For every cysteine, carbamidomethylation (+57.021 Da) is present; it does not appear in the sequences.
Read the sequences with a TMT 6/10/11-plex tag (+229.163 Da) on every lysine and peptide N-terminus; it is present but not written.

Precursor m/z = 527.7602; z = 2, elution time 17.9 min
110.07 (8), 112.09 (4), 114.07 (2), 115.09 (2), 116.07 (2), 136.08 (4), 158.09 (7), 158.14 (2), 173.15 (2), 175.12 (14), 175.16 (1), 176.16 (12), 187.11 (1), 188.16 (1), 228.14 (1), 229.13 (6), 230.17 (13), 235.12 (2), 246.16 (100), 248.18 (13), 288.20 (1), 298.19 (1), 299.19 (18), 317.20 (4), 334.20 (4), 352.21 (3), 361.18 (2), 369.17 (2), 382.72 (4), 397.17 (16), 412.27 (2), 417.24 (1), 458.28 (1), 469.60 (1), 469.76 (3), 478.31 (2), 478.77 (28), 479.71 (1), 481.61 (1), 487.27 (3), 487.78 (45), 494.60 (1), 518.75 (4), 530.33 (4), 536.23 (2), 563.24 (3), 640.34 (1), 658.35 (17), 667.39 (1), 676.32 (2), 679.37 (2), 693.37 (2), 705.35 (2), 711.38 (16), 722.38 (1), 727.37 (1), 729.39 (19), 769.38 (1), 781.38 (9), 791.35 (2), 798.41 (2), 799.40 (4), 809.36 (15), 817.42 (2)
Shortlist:
- S[Phospho]PSLDAR - almost certain, 99%
PTMs: phosphorylation on S1 | Molecular formula: C38[13C]4H73N11[15N]O17P | Calculated monoisotopic mass: 1053.5059 Da | Precursor mass error: -0.0 ppm | Bonds covered: 4 of 6 | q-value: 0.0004 | From protein: Potassium channel tetramerisation domain-containing 12.2 (kctd12.2, Q561T3) | Species: Danio rerio | Measured neutral mass: 1053.506 Da
Identified fragments:
110.07 8 unassigned
112.09 4 R-NH3 immonium
114.07 2 unassigned
115.09 2 unassigned
116.07 2 unassigned
136.08 4 unassigned
158.09 7 y1-NH3
158.14 2 unassigned
173.15 2 unassigned
175.12 14 y1
175.16 1 unassigned
176.16 12 unassigned
187.11 1 unassigned
188.16 1 unassigned
228.14 1 y2-H2O
229.13 6 y2-NH3
230.17 13 cleaved tag
235.12 2 unassigned
246.16 100 y2
248.18 13 unassigned
288.20 1 unassigned
298.19 1 unassigned
299.19 18 unassigned
317.20 4 unassigned
334.20 4 unassigned
352.21 3 unassigned
361.18 2 y3
369.17 2 a1
382.72 4 unassigned
397.17 16 b1
412.27 2 unassigned
417.24 1 unassigned
458.28 1 unassigned
469.60 1 unassigned
469.76 3 unassigned
478.31 2 unassigned
478.77 28 p-H3PO4^2
479.71 1 unassigned
481.61 1 unassigned
487.27 3 unassigned
487.78 45 unassigned
494.60 1 unassigned
518.75 4 p-H2O^2
530.33 4 unassigned
536.23 2 unassigned
563.24 3 b3-H2O
640.34 1 y6-H2O
658.35 17 y6
667.39 1 unassigned
676.32 2 b4-H2O
679.37 2 unassigned
693.37 2 unassigned
705.35 2 unassigned
711.38 16 b5-H3PO4
722.38 1 unassigned
727.37 1 unassigned
729.39 19 unassigned
769.38 1 unassigned
781.38 9 unassigned
791.35 2 b5-H2O
798.41 2 unassigned
799.40 4 unassigned
809.36 15 b5
817.42 2 unassigned

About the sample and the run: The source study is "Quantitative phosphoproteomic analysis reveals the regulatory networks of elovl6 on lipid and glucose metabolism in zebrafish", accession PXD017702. Species of origin: Danio rerio. Recorded for this sample: material: liver; extract: IMAC phosphopeptide enrichment; tmt mix: wild type and elovl6 knockout livers. Enzymatic digestion was performed using trypsin. The mass spectrometer used was Q Exactive Plus, with HCD as the fragmentation method.